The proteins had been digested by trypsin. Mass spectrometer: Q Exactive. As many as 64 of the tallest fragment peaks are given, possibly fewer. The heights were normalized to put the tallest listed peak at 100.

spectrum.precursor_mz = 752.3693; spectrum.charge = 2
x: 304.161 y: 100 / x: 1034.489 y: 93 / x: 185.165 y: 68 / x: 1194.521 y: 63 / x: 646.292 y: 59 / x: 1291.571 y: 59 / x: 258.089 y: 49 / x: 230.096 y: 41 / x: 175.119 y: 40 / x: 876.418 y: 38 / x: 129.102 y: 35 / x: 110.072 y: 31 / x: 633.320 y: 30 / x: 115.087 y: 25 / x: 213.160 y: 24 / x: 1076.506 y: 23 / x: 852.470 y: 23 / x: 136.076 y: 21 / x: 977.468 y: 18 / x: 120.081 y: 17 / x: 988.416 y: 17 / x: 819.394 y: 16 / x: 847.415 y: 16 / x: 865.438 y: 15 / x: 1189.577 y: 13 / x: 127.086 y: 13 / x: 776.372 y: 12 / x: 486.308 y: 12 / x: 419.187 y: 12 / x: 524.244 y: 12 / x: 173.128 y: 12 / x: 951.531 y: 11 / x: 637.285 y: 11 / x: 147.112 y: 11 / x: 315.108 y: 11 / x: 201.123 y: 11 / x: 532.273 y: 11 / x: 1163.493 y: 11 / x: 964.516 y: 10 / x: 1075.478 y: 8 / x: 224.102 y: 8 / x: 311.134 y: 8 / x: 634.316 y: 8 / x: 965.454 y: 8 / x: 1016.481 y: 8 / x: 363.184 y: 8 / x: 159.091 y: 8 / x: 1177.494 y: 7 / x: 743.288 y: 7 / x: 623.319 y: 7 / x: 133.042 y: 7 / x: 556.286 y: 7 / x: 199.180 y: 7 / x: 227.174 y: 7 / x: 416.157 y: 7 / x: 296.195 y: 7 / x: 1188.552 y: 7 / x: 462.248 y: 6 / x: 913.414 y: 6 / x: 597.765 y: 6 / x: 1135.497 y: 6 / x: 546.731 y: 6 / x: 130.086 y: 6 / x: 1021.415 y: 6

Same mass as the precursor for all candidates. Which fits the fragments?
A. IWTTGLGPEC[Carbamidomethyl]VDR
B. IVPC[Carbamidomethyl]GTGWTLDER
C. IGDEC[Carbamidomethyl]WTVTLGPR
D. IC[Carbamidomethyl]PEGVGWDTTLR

Answer B: IVPC[Carbamidomethyl]GTGWTLDER. The counts of b and y ions that match are 1 for A, 14 for B, 1 for C and 1 for D.

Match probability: 0.99
Peak assignments: 175.119: y(1)+ +R | 304.161: y(2)+ +E | 419.187: y(3)+ +D | 532.273: y(4)+ +L | 633.320: y(5)+ +T | 819.394: y(6)+ +W | 876.418: y(7)+ +G | 977.468: y(8)+ +T | 1034.489: y(9)+ +G | 1194.521: y(10)+ +C[Carbamidomethyl] | 597.765: y(10)++ | 1291.571: y(11)+ +P | 646.292: y(11)++ | 213.160: b(2)+ +IV | 1016.481: y(9)-H2O+ | 1177.494: y(10)-NH3+ | 637.285: y(11)-H2O++ | 185.165: a(2)+ | 230.096: internal PC[Carbamidomethyl]-CO | 258.089: internal PC[Carbamidomethyl] | 416.157: internal PC[Carbamidomethyl]GT | 133.042: immonium C(cam) | 159.091: immonium W